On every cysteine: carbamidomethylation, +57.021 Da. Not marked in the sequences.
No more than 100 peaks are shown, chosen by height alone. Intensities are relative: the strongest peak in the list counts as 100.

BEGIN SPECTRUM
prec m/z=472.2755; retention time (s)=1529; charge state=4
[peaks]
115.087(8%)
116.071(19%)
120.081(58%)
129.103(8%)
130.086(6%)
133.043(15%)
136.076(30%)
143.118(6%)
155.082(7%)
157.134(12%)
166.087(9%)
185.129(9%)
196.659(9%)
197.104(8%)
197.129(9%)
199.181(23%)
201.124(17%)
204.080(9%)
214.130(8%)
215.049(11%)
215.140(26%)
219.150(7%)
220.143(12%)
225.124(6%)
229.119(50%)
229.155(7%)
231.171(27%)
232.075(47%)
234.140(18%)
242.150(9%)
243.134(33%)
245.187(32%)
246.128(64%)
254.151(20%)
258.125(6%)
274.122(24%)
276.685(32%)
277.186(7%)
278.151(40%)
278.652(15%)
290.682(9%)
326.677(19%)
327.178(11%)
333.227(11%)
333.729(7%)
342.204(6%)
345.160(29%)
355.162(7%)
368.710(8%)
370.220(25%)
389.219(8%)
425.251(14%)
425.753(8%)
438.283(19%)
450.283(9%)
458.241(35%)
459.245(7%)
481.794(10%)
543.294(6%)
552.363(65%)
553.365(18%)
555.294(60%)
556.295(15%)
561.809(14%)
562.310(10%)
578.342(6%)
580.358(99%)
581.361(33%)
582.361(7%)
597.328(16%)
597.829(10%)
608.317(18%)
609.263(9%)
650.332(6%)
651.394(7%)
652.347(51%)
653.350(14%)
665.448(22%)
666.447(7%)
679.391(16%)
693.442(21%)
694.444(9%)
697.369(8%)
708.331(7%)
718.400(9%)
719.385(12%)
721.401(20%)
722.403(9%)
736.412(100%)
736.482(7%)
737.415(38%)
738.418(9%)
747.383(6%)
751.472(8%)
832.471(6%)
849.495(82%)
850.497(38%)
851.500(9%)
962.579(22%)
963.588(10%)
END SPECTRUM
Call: GRVGPLLACIIGTQFRK
Certainty: confident, 99%
Runners-up: nothing close
Modified residues: only the fixed ones; Formula: C84H144N26O21S; Precursor mass error: +0.5 ppm; Taxon: Homo sapiens; Measured neutral mass: 1885.073 Da
Explained peaks: 120.081 = F immonium, 129.103 = y1-H2O, 130.086 = y1-NH3, 133.043 = C(cam) immonium, 197.104 = b2-NH3, 214.130 = b2, 234.140 = b5^2+, 254.151 = internal-VGP, 290.682 = b6^2+, 345.160 = internal-LAC, 368.710 = y6^2+, 370.220 = b4, 425.251 = y7^2+, 425.753 = y7^2+ 13C, 450.283 = y3, 458.241 = internal-LLAC, 459.245 = internal-LLAC 13C, 481.794 = y8^2+, 552.363 = a6, 553.365 = a6 13C, 555.294 = internal-PLLAC, 556.295 = internal-PLLAC 13C, 561.809 = y9^2+, 562.310 = y9^2+ 13C, 578.342 = y4, 580.358 = b6, 581.361 = b6 13C, 582.361 = b6 13C2, 597.328 = y10^2+, 597.829 = y10^2+ 13C, 665.448 = a7, 666.447 = a7 13C, 679.391 = y5, 693.442 = b7, 694.444 = b7 13C, 718.400 = y6-H2O, 719.385 = y6-NH3, 736.412 = y6, 737.415 = y6 13C, 738.418 = y6 13C2, 832.471 = y7-NH3, 849.495 = y7, 850.497 = y7 13C, 851.500 = y7 13C2, 962.579 = y8, 963.588 = y8 13C

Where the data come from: Taxon: Homo sapiens. Sample details: material: sputum. The proteins were cleaved with trypsin. Tandem mass spectra were obtained on Q Exactive HF.